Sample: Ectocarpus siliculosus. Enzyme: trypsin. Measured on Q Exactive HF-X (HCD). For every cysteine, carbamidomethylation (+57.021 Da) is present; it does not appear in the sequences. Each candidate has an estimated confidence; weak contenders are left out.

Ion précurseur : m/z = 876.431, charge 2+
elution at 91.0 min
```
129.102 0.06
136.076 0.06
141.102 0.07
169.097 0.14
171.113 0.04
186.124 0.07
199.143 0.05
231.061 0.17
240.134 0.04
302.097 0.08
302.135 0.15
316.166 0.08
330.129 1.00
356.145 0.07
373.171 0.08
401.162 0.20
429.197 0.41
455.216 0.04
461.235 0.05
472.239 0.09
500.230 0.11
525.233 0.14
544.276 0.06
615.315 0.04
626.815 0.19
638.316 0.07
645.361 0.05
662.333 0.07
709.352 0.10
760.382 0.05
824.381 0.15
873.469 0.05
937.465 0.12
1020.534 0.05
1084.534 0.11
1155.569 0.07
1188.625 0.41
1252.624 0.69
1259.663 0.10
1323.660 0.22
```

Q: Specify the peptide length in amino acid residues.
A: Number of residues: 17.

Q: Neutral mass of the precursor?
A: 1750.847 Da, found by subtracting 1.00728 from the m/z and multiplying the difference by 2.

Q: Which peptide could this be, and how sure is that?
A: DDVVAPAFLDALSM[Oxidation]GSK
Confidence in the match: high, 99%

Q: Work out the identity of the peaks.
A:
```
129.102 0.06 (y1-H2O)
136.076 0.06 (unassigned)
141.102 0.07 (internal AP-CO)
169.097 0.14 (internal AP)
171.113 0.04 (internal VA)
186.124 0.07 (unassigned)
199.143 0.05 (internal VV)
231.061 0.17 (b2)
240.134 0.04 (internal APA)
302.097 0.08 (unassigned)
302.135 0.15 (a3)
316.166 0.08 (internal PAF)
330.129 1.00 (b3)
356.145 0.07 (unassigned)
373.171 0.08 (unassigned)
401.162 0.20 (unassigned)
429.197 0.41 (b4)
455.216 0.04 (unassigned)
461.235 0.05 (y5-CH4SO)
472.239 0.09 (a5)
500.230 0.11 (b5)
525.233 0.14 (y5)
544.276 0.06 (internal PAFLD)
615.315 0.04 (internal PAFLDA)
626.815 0.19 (y12^2+)
638.316 0.07 (y6)
645.361 0.05 (unassigned)
662.333 0.07 (y13^2+)
709.352 0.10 (y7)
760.382 0.05 (y8-CH4SO)
824.381 0.15 (y8)
873.469 0.05 (y9-CH4SO)
937.465 0.12 (y9)
1020.534 0.05 (y10-CH4SO)
1084.534 0.11 (y10)
1155.569 0.07 (y11)
1188.625 0.41 (y12-CH4SO)
1252.624 0.69 (y12)
1259.663 0.10 (y13-CH4SO)
1323.660 0.22 (y13)
```

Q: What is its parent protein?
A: ATP-dependent Clp protease proteolytic subunit (CLP, D7G416), residues 298 to 314.